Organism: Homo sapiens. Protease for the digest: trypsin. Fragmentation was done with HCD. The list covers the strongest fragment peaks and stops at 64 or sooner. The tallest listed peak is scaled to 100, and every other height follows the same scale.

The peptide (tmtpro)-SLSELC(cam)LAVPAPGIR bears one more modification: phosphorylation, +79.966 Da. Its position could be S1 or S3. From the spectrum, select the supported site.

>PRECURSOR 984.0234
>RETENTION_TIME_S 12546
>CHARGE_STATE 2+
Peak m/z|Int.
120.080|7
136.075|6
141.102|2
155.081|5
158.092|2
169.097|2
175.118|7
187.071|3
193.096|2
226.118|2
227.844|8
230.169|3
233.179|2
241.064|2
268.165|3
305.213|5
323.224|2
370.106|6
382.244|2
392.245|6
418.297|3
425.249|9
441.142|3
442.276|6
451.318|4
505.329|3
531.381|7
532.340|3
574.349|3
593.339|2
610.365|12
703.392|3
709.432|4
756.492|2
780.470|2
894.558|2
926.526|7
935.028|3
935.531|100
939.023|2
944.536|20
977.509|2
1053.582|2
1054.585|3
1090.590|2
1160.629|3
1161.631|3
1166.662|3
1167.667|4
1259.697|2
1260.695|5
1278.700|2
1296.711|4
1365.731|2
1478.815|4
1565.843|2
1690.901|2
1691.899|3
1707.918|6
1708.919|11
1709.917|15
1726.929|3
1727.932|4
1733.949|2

The modified residue is S3: (tmtpro)-SLS(ph)ELC(cam)LAVPAPGIR. ion(s): b1 at 392.245 and b2 at 505.329 | fits: S3 | does not fit: S1.

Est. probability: 0.99
Peak assignments:
mz,ion
175.118,y1
442.276,y4
610.365,y6
709.432,y7
780.470,y8
1053.582,y10
1166.662,y11
392.245,b1
505.329,b2
158.092,y1-NH3
425.249,y4-NH3
593.339,y6-NH3
574.349,b3-H3PO4
703.392,b4-H3PO4
1160.629,b8-H3PO4
1259.697,b9-H3PO4
935.028,precursor-H3PO4++
226.118,internal APG
268.165,internal AVP
305.213,whole tag
1054.585,y10 M+1
1161.631,b8-H3PO4 M+1
1167.667,y11 M+1